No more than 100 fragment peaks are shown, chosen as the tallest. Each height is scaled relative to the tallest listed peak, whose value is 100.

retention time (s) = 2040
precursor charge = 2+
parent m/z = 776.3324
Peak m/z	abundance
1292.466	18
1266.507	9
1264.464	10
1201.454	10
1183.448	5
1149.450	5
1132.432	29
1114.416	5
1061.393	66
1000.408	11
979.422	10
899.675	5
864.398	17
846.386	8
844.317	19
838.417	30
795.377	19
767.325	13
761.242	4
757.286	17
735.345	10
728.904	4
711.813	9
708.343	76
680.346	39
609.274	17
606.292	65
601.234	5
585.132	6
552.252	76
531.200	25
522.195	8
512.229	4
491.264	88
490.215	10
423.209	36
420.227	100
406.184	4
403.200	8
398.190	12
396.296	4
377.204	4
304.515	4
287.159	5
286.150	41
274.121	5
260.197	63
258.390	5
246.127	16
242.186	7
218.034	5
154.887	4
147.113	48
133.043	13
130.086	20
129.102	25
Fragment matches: 147.113 y1, 260.197 y2, 420.227 y3, 491.264 y4, 606.292 y5, 1061.393 b10, 1132.432 b11, 1292.466 b12, 129.102 y1-H2O, 130.086 y1-NH3, 242.186 y2-H2O, 403.200 y3-NH3, 767.325 parent-H2O^2, 246.127 int. IC[Carbamidomethyl]-CO, 274.121 int. IC[Carbamidomethyl], 133.043 immonium C(cam)
Rank 1: PSADNMGIC[Carbamidomethyl]DAC[Carbamidomethyl]IK - likely

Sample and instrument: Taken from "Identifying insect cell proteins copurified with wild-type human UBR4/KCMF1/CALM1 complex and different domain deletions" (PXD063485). Organism of origin: Trichoplusia ni. The sample: strain: High Five cells; material: purified recombinant human UBR4/KCMF1/CALM1 complex with copurified insect proteins; extract: HisTrap affinity and size-exclusion purification. The protease used was trypsin. Spectra were recorded on Orbitrap Exploris 480 using HCD fragmentation.